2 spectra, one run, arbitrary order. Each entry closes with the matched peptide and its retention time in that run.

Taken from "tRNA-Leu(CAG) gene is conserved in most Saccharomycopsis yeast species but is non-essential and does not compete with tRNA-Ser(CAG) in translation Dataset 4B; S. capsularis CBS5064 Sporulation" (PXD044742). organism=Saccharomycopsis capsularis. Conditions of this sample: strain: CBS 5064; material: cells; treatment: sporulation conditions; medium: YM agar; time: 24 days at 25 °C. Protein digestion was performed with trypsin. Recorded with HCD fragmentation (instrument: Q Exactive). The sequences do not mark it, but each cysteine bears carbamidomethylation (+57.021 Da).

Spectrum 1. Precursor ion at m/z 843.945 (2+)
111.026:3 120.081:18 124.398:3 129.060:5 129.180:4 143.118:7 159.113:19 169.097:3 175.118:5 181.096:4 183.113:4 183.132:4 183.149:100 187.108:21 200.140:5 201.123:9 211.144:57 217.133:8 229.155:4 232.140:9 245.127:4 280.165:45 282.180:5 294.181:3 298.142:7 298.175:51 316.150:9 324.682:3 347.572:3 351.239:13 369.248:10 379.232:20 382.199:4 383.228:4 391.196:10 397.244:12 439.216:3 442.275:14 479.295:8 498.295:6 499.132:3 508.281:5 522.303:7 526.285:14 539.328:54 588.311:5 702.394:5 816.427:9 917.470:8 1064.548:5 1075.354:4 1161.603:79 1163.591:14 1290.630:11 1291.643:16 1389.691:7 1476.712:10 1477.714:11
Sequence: PLSVEPFTNYPPLGR 99%
Fragment matches:
111.026 3 ?
120.081 18 Imm-F
124.398 3 ?
129.060 5 ?
129.180 4 ?
143.118 7 ?
159.113 19 SV-CO internal
169.097 3 SV-H2O internal
175.118 5 y1+
181.096 4 ?
183.113 4 LS-H2O internal
183.132 4 ?
183.149 100 a2+
187.108 21 SV internal
200.140 5 ?
201.123 9 LS internal
211.144 57 b2+
217.133 8 PF-CO internal
229.155 4 ?
232.140 9 y2+
245.127 4 PF internal
280.165 45 b3-H2O+
282.180 5 ?
294.181 3 ?
298.142 7 ?
298.175 51 b3+
316.150 9 SVE internal
324.682 3 ?
347.572 3 ?
351.239 13 ?
369.248 10 a4+
379.232 20 b4-H2O+
382.199 4 ?
383.228 4 ?
391.196 10 ?
397.244 12 b4+
439.216 3 ?
442.275 14 y4+
479.295 8 ?
498.295 6 ?
499.132 3 ?
508.281 5 b5-H2O+
522.303 7 y5-NH3+
526.285 14 b5+
539.328 54 y5+
588.311 5 ?
702.394 5 y6+
816.427 9 y7+
917.470 8 y8+
1064.548 5 y9+
1075.354 4 ?
1161.603 79 y10+
1163.591 14 ?
1290.630 11 y11+
1291.643 16 y11+ isotope
1389.691 7 y12+
1476.712 10 ?
1477.714 11 ?
RT (min): 117.3

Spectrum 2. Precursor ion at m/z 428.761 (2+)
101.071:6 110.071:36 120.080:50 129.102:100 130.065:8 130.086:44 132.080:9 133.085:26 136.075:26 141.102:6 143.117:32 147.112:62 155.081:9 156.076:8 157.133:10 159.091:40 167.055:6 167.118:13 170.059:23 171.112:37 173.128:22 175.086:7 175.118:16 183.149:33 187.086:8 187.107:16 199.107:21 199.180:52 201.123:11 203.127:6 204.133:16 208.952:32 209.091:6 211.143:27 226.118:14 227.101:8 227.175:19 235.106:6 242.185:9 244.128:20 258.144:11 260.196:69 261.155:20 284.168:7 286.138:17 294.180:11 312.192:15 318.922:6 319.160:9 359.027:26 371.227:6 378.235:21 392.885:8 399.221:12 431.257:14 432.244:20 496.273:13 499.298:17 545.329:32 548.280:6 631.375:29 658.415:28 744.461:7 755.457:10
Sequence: TPLLGDLK 99%
Fragment matches:
101.071 6 ?
110.071 36 ?
120.080 50 ?
129.102 100 y1-H2O+
130.065 8 ?
130.086 44 y1-NH3+
132.080 9 ?
133.085 26 ?
136.075 26 ?
141.102 6 ?
143.117 32 ?
147.112 62 y1+
155.081 9 ?
156.076 8 ?
157.133 10 ?
159.091 40 ?
167.055 6 ?
167.118 13 ?
170.059 23 ?
171.112 37 a2+
173.128 22 ?
175.086 7 ?
175.118 16 ?
183.149 33 ?
187.086 8 ?
187.107 16 ?
199.107 21 b2+
199.180 52 ?
201.123 11 ?
203.127 6 ?
204.133 16 ?
208.952 32 ?
209.091 6 ?
211.143 27 ?
226.118 14 ?
227.101 8 ?
227.175 19 ?
235.106 6 ?
242.185 9 y2-H2O+
244.128 20 ?
258.144 11 ?
260.196 69 y2+
261.155 20 ?
284.168 7 ?
286.138 17 LGD internal
294.180 11 b3-H2O+
312.192 15 b3+
318.922 6 ?
319.160 9 ?
359.027 26 ?
371.227 6 ?
378.235 21 y7++
392.885 8 ?
399.221 12 LLGD internal
431.257 14 ?
432.244 20 y4+
496.273 13 PLLGD internal
499.298 17 ?
545.329 32 y5+
548.280 6 ?
631.375 29 ?
658.415 28 y6+
744.461 7 ?
755.457 10 y7+
RT (min): 70.7